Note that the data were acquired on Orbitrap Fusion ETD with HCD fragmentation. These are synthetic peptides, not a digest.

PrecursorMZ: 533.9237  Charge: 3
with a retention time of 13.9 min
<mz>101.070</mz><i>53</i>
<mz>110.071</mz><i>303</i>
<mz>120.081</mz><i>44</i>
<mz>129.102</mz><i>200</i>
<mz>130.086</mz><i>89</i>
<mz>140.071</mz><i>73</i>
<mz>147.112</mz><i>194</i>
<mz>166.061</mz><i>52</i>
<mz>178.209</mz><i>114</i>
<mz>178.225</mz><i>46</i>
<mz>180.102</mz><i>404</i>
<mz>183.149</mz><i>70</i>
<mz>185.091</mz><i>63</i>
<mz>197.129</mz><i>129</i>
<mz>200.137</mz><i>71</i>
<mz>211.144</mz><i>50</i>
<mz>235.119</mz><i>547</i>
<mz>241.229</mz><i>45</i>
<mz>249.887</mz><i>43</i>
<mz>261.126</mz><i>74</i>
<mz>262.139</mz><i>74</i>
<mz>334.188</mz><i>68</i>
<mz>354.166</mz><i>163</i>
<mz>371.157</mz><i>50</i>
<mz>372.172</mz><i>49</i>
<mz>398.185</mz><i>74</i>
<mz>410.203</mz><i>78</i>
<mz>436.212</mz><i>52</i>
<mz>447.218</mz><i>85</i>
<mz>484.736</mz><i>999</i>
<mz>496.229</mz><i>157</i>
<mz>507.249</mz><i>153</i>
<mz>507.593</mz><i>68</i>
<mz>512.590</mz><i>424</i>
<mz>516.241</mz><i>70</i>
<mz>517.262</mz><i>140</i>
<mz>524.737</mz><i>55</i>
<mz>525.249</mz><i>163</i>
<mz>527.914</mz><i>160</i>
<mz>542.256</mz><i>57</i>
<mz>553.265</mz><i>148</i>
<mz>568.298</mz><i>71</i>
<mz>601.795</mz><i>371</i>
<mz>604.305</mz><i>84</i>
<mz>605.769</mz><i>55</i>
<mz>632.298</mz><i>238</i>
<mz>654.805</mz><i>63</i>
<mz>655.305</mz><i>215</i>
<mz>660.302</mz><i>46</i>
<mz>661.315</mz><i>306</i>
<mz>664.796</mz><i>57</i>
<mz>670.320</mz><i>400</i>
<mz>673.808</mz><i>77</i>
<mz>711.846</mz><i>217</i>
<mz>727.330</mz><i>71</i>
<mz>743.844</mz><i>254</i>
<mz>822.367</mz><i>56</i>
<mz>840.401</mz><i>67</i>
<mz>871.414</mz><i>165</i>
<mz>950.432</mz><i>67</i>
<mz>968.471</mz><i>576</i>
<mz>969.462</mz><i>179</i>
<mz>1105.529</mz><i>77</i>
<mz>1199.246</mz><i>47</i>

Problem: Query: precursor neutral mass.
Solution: 1598.749 Da. Working: subtract the proton mass 1.00728 from the m/z, then multiply by 3.

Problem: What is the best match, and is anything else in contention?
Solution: IM(+15.99)HPHPPQEPSADK
Certainty: 99%

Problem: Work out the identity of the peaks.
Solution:
- 484.736: y9^2
- 968.471: y9
- 235.119: internal HP
- 512.590: parent-CH4SO^3
- 670.320: y12^2
- 601.795: y11^2
- 110.071: imm. H
- 743.844: y13^2
- 632.298: b5
- 711.846: y13-CH4SO^2
- 129.102: y1-H2O
- 147.112: y1
- 969.462: y9+i
- 871.414: y8
- 527.914: parent-H2O^3
- 496.229: y13^3
- 553.265: y10^2
- 517.262: y5
- 197.129: b2-CH4SO
- 130.086: y1-NH3
- 447.218: y12^3
- 604.305: a5
- 1105.529: y10
- 398.185: b3
- 262.139: y2
- 261.126: b2
- 727.330: b13^2
- 568.298: b5-CH4SO
- 334.188: b3-CH4SO
- 185.091: internal PS
- 542.256: b9^2
- 101.070: imm. Q
- 436.212: y8^2
- 371.157: internal PSAD
- 372.172: internal HPH